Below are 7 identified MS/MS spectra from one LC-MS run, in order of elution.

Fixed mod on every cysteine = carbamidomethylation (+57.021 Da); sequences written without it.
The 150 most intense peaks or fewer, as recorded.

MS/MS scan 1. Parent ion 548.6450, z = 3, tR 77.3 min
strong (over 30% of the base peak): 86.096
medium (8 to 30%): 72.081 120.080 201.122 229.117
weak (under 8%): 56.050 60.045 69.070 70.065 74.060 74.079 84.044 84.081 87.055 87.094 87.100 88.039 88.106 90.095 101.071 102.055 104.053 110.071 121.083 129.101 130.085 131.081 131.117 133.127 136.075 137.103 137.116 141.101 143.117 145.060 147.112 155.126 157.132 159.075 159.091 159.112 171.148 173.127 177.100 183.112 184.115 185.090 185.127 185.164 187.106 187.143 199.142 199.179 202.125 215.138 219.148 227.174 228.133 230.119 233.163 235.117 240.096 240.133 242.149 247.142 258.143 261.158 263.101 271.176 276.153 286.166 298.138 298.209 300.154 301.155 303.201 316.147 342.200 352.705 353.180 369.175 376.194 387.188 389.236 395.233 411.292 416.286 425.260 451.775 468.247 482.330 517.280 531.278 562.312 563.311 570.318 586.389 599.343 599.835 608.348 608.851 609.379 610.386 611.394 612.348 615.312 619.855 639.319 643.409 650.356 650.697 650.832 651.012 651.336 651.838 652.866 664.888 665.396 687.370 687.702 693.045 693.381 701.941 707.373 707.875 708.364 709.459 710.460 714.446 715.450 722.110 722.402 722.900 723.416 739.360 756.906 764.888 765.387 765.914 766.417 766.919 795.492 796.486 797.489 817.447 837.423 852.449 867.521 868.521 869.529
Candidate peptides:
  ISDIQSQLEKLIEK - 99%
Fragment ions: 60.045 = imm S; 74.060 = y1++; 84.044 = imm E-H2O; 84.081 = imm K-NH3; 86.096 = imm L/I; 87.100 = imm L/I iso1; 88.039 = imm D; 101.071 = imm Q; 102.055 = imm E; 129.101 = y1-H2O; 130.085 = y1-NH3; 147.112 = y1; 173.127 = a2; 183.112 = b2-H2O; 184.115 = b2-H2O iso1; 199.179 = int(LI-CO); 201.122 = b2; 202.125 = b2 iso1; 227.174 = int(LI); 229.117 = int(DI); 230.119 = int(DI) iso1; 242.149 = int(IQ); 258.143 = y2-H2O; 276.153 = y2; 298.138 = b3-H2O; 316.147 = b3; 389.236 = y3; 599.343 = y10-H2O++; 599.835 = y10-NH3++; 608.348 = y10++; 608.851 = y10++ iso1; 664.888 = y11++; 665.396 = y11++ iso1; 722.402 = y12++; 722.900 = y12++ iso1; 756.906 = y13-H2O++; 765.914 = y13++; 766.417 = y13++ iso1; 766.919 = y13++ iso2

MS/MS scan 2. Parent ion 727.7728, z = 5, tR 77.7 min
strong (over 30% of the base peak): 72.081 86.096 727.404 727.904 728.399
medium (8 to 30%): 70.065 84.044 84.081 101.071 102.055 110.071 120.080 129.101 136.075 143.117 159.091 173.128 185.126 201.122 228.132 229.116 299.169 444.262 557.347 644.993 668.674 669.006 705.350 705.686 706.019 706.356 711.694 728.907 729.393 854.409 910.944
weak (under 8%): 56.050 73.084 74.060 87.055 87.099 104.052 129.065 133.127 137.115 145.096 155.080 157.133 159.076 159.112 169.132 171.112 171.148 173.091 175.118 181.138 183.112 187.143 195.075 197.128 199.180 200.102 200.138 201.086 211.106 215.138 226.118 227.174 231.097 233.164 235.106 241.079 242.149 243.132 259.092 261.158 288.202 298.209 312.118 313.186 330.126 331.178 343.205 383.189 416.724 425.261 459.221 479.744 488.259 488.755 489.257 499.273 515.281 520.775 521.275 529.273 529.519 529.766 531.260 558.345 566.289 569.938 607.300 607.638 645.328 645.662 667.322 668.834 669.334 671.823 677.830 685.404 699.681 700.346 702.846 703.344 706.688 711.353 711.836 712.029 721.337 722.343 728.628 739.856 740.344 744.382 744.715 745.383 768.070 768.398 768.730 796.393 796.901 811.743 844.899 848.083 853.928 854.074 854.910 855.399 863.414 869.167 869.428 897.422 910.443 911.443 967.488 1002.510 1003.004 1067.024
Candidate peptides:
  KMALIQM[Oxidation]GSVEEAVQALIDLHNHDLGENHHLR - 99%
Fragment ions: 72.081 = imm V; 73.084 = imm V iso1; 84.044 = imm E-H2O; 84.081 = imm K-NH3; 86.096 = imm L/I; 87.055 = imm N; 87.099 = imm L/I iso1; 101.071 = imm Q; 102.055 = imm E; 104.052 = imm M; 110.071 = imm H; 175.118 = y1; 288.202 = y2; 298.209 = int(ALI); 299.169 = int(AVQ); 312.118 = int(EEA-H2O); 313.186 = int(QAL); 330.126 = int(EEA); 331.178 = b3; 343.205 = b6++; 416.724 = b7++; 425.261 = y3; 444.262 = b4; 479.744 = b9-H2O++; 488.259 = y8++; 488.755 = b9++; 489.257 = b9++ iso1; 529.273 = b10-H2O++; 529.766 = b10-NH3++; 531.260 = y13+++; 557.347 = b5; 558.345 = b5 iso1; 607.300 = y15+++; 607.638 = y15+++ iso1; 644.993 = y16+++; 645.328 = y16+++ iso1; 645.662 = y16+++ iso2; 667.322 = b12++; 668.674 = y17+++; 669.006 = y17+++ iso1; 669.334 = y17+++ iso2; 685.404 = b6; 702.846 = b13++; 703.344 = b13++ iso1; 711.353 = y18+++; 711.694 = y18+++ iso1; 712.029 = y18+++ iso2; 739.856 = y12++; 744.382 = y19+++; 744.715 = y19+++ iso1; 768.070 = y20+++; 768.398 = y20+++ iso1; 768.730 = y20+++ iso2; 796.393 = y13++; 796.901 = y13++ iso1; 844.899 = y14-H2O++; 910.443 = y15++; 1002.510 = y17++; 1003.004 = y17++ iso1

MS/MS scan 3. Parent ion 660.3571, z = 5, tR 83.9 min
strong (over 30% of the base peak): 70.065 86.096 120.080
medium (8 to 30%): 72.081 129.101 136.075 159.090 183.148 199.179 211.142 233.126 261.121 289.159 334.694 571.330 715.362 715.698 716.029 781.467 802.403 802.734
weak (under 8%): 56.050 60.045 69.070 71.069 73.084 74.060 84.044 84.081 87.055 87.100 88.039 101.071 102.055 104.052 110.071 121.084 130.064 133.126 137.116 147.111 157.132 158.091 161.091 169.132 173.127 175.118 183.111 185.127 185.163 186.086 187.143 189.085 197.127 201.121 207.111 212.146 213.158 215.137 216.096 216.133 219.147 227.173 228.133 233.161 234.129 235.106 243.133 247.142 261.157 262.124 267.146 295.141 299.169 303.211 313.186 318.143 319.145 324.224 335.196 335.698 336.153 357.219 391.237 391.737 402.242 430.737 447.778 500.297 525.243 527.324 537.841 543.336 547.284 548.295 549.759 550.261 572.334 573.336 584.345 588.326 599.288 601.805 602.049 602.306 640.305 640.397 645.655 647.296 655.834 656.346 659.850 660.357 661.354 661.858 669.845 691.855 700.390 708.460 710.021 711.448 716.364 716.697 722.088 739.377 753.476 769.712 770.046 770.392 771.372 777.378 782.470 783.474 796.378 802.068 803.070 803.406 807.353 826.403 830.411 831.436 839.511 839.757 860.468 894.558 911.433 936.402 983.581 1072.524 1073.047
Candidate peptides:
  RFPVAPLIPYPLITKEDINAIEMEEDKR - 90%
Fragment ions: 70.065 = imm P; 71.069 = imm P iso1; 72.081 = imm V; 73.084 = imm V iso1; 74.060 = imm T; 84.044 = imm E-H2O; 84.081 = imm K-NH3; 86.096 = imm L/I; 87.055 = imm N; 87.100 = imm L/I iso1; 88.039 = imm D; 102.055 = imm E; 104.052 = imm M; 120.080 = imm F; 121.084 = imm F iso1; 136.075 = imm Y; 157.132 = int(AI-CO); 158.091 = y1-NH3; 169.132 = int(PV-CO); 175.118 = y1; 183.148 = int(PL-CO); 185.127 = int(AI); 186.086 = int(NA); 187.143 = int(IT-CO); 197.127 = int(PV); 199.179 = int(LI-CO); 201.121 = b3++; 211.142 = int(PL); 212.146 = int(PL) iso1; 215.137 = int(IT); 227.173 = int(LI); 228.133 = int(IN); 233.126 = int(PY-CO); 234.129 = int(PY-CO) iso1; 243.133 = int(IE); 261.121 = int(PY); 262.124 = int(PY) iso1; 299.169 = int(INA); 303.211 = y2; 324.224 = int(PLI); 334.694 = b6++; 335.196 = b6++ iso1; 335.698 = b6++ iso2; 391.237 = b7++; 391.737 = b7++ iso1; 447.778 = b8++; 500.297 = b4; 525.243 = y8++; 543.336 = a5; 547.284 = y4; 571.330 = b5; 572.334 = b5 iso1; 573.336 = b5 iso2; 660.357 = parent^5; 715.362 = y18+++; 715.698 = y18+++ iso1; 716.029 = y18+++ iso2; 716.364 = y18+++ iso3; 753.476 = a7; 769.712 = y19+++; 770.046 = y19+++ iso1; 781.467 = b7; 782.470 = b7 iso1; 783.474 = b7 iso2; 796.378 = y13++; 802.068 = y20+++; 802.403 = y20+++ iso1; 802.734 = y20+++ iso2; 803.070 = y20+++ iso3; 807.353 = y6; 839.757 = y21+++; 894.558 = b8; 936.402 = y7; 1072.524 = y18++

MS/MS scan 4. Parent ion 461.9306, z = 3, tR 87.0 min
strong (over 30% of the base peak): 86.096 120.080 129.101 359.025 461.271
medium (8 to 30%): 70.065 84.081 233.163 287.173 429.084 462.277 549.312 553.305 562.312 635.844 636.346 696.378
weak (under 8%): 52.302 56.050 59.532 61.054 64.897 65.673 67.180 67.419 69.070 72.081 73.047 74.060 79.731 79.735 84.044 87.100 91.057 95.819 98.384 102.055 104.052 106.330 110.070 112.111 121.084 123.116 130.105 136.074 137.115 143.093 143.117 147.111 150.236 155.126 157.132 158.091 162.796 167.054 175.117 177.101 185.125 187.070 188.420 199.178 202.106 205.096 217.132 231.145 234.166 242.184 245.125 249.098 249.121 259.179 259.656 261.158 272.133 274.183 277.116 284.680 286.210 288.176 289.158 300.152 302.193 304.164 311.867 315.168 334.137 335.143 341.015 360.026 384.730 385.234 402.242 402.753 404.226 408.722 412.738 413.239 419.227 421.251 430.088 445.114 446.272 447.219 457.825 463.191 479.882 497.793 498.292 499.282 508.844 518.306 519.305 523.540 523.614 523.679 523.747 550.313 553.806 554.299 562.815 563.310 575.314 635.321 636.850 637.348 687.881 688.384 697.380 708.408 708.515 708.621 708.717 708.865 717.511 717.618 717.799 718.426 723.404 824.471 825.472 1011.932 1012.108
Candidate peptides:
  LFEGLKFFLNR - 99%
Fragment ions: 84.044 = imm E-H2O; 84.081 = imm K-NH3; 86.096 = imm L/I; 87.100 = imm L/I iso1; 102.055 = imm E; 120.080 = imm F; 121.084 = imm F iso1; 158.091 = y1-NH3; 175.117 = y1; 187.070 = int(EG); 233.163 = a2; 234.166 = a2 iso1; 242.184 = int(LK); 249.121 = int(FE-CO); 261.158 = b2; 272.133 = y2-NH3; 277.116 = int(FE); 289.158 = y2; 300.152 = int(EGL); 334.137 = int(FEG); 335.143 = int(FEG) iso1; 402.242 = y3; 404.226 = y6-NH3++; 412.738 = y6++; 413.239 = y6++ iso1; 419.227 = a4; 446.272 = int(GLKF); 447.219 = b4; 497.793 = y8++; 498.292 = y8++ iso1; 549.312 = y4; 550.313 = y4 iso1; 553.305 = y9-H2O++; 553.806 = y9-H2O++ iso1; 562.312 = y9++; 562.815 = y9++ iso1; 635.844 = y10++; 636.346 = y10++ iso1; 636.850 = y10++ iso2; 637.348 = y10++ iso3; 696.378 = y5; 697.380 = y5 iso1; 824.471 = y6; 825.472 = y6 iso1

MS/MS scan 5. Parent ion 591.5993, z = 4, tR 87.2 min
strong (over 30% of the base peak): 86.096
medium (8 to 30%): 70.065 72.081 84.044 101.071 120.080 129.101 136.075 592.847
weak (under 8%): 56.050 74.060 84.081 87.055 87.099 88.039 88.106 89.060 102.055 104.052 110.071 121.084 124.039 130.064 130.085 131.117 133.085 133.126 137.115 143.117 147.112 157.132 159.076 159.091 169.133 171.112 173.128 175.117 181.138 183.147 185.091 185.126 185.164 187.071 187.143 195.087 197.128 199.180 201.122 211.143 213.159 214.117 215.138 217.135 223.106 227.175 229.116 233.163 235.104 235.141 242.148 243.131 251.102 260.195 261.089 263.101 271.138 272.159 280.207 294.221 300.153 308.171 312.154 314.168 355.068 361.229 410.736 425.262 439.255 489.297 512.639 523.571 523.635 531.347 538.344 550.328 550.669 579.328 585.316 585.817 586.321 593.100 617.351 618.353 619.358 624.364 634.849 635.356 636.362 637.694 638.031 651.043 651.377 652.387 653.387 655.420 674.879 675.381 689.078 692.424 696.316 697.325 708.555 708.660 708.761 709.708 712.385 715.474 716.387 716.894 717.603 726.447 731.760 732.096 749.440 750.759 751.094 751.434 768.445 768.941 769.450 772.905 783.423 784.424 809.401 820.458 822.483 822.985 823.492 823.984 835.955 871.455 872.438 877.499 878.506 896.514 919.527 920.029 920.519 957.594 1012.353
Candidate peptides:
  LGELLGHPSFQVKELALSALLK - 99%
Fragment ions: 70.065 = imm P; 72.081 = imm V; 74.060 = y1++; 84.044 = imm E-H2O; 84.081 = imm K-NH3; 86.096 = imm L/I; 87.099 = imm L/I iso1; 101.071 = imm Q; 102.055 = imm E; 110.071 = imm H; 120.080 = imm F; 121.084 = imm F iso1; 129.101 = y1-H2O; 130.085 = y1-NH3; 143.117 = a2; 147.112 = y1; 157.132 = int(LA-CO); 159.076 = int(SA); 171.112 = b2; 173.128 = int(LS-CO); 185.091 = int(PS); 185.126 = int(LA); 187.071 = int(GE); 187.143 = y3++; 195.087 = int(GH); 199.180 = int(LL-CO); 201.122 = int(LS); 215.138 = int(EL-CO); 227.175 = int(LL); 235.104 = int(SF); 243.131 = int(EL); 260.195 = y2; 272.159 = a3; 300.153 = b3; 308.171 = int(LGH); 314.168 = int(ELA); 531.347 = y5; 651.043 = y18+++; 651.377 = y18+++ iso1; 715.474 = y7; 731.760 = y20+++; 732.096 = y20+++ iso1; 750.759 = y21+++; 751.094 = y21+++ iso1; 751.434 = y21+++ iso2; 822.483 = y15++; 822.985 = y15++ iso1; 823.492 = y15++ iso2; 919.527 = y17++; 920.029 = y17++ iso1; 957.594 = y9

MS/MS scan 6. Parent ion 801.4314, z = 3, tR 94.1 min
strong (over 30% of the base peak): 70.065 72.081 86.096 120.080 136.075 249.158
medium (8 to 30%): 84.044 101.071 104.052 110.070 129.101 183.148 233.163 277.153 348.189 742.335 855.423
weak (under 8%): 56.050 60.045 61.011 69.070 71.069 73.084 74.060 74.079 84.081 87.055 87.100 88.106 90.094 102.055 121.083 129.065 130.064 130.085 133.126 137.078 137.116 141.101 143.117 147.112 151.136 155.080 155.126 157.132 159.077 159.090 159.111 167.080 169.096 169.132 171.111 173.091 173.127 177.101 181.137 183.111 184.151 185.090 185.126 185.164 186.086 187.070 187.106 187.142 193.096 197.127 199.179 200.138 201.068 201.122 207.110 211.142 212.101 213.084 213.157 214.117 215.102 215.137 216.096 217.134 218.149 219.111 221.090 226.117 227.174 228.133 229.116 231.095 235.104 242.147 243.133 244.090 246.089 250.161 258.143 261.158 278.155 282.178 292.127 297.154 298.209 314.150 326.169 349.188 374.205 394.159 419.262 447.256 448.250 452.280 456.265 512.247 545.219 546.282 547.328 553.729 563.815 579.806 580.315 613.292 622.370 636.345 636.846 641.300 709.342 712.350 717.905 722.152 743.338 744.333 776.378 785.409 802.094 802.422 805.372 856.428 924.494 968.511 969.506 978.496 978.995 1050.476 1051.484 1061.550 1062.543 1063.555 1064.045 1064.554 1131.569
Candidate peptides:
  LYAVVTREEPIYIITEYMAK - 99%
Fragment ions: 70.065 = imm P; 71.069 = imm P iso1; 72.081 = imm V; 73.084 = imm V iso1; 74.060 = y1++; 84.044 = imm E-H2O; 84.081 = imm K-NH3; 86.096 = imm L/I; 87.100 = imm L/I iso1; 102.055 = imm E; 104.052 = imm M; 129.101 = y1-H2O; 130.085 = y1-NH3; 136.075 = imm Y; 137.078 = imm Y iso1; 143.117 = int(AV-CO); 147.112 = y1; 171.111 = int(AV); 183.148 = int(PI-CO); 184.151 = int(PI-CO) iso1; 187.142 = int(IT-CO); 197.127 = int(IT-H2O); 199.179 = int(II-CO); 200.138 = y2-H2O; 201.122 = y2-NH3; 207.110 = int(YA-CO); 211.142 = int(PI); 213.084 = int(TE-H2O); 215.137 = int(IT); 218.149 = y2; 227.174 = int(II); 231.095 = int(TE); 235.104 = int(YA); 249.158 = a2; 250.161 = a2 iso1; 277.153 = b2; 278.155 = b2 iso1; 348.189 = b3; 349.188 = y3; 374.205 = int(PIY); 394.159 = int(TEY); 419.262 = a4; 447.256 = b4; 512.247 = y4; 579.806 = b10++; 636.345 = b11++; 636.846 = b11++ iso1; 641.300 = y5; 742.335 = y6; 743.338 = y6 iso1; 855.423 = y7; 856.428 = y7 iso1; 968.511 = y8; 969.506 = y8 iso1; 978.496 = y16++; 978.995 = y16++ iso1; 1061.550 = b9; 1063.555 = y18++; 1131.569 = y9

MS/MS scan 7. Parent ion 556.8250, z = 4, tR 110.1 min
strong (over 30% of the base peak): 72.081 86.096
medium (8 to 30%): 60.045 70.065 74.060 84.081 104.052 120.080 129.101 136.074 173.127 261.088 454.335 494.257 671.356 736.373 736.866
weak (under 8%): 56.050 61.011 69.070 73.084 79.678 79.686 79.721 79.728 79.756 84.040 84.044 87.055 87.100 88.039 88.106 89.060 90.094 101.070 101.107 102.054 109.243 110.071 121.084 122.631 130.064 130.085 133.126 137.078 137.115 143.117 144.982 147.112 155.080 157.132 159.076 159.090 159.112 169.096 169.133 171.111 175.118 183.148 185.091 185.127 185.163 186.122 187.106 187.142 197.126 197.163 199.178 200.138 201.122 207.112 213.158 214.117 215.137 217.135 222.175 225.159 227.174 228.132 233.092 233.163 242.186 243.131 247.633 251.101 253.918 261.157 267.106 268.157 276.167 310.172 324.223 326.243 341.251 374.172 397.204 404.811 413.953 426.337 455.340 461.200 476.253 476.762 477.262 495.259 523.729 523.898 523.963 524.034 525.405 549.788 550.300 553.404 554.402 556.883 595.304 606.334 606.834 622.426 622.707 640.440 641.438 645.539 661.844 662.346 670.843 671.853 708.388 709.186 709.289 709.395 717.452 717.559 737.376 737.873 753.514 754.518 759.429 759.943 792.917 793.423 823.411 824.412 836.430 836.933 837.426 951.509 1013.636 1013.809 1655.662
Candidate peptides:
  KLVIVSLMELFKDITPSYK - 99%
Fragment ions: 60.045 = imm S; 70.065 = imm P; 72.081 = imm V; 73.084 = imm V iso1; 74.060 = y1++; 84.044 = imm E-H2O; 84.081 = imm K-NH3; 86.096 = imm L/I; 87.100 = imm L/I iso1; 88.039 = imm D; 101.107 = a1; 102.054 = imm E; 104.052 = imm M; 120.080 = imm F; 121.084 = imm F iso1; 129.101 = y1-H2O; 130.085 = y1-NH3; 136.074 = imm Y; 137.078 = imm Y iso1; 147.112 = y1; 159.112 = int(VS-CO); 169.096 = int(VS-H2O); 173.127 = int(SL-CO); 185.091 = int(PS); 185.163 = int(LV-CO); 187.106 = int(VS); 187.142 = int(IT-CO); 197.126 = int(IT-H2O); 201.122 = int(SL); 213.158 = int(LV); 215.137 = int(IT); 225.159 = b2-NH3; 233.092 = int(ME-CO); 233.163 = int(LF-CO); 242.186 = b2; 243.131 = int(EL); 247.633 = y4++; 251.101 = int(SY); 261.088 = int(ME); 261.157 = int(LF); 276.167 = int(FK); 310.172 = y2; 324.223 = b3-NH3; 326.243 = int(LVI); 341.251 = b3; 374.172 = int(LME); 397.204 = y3; 454.335 = b4; 455.340 = b4 iso1; 461.200 = int(SLME); 476.253 = y8++; 494.257 = y4; 495.259 = y4 iso1; 525.405 = a5; 549.788 = y9++; 553.404 = b5; 595.304 = y5; 606.334 = y10++; 606.834 = y10++ iso1; 622.426 = b6-H2O; 640.440 = b6; 641.438 = b6 iso1; 661.844 = y11-H2O++; 662.346 = y11-H2O++ iso1; 708.388 = y6; 736.373 = y12++; 753.514 = b7; 754.518 = b7 iso1; 792.917 = y13++; 793.423 = y13++ iso1; 823.411 = y7; 824.412 = y7 iso1; 836.430 = y14++; 836.933 = y14++ iso1; 951.509 = y8

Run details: Sample source (organism): Homo sapiens. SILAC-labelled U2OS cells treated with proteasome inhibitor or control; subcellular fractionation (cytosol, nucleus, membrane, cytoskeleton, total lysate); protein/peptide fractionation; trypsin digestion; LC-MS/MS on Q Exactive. Experimental condition: strain: U2OS; material: cells; method: SILAC labelling, Q Exactive. Protein digestion was performed with trypsin. Peptide fragmentation: HCD.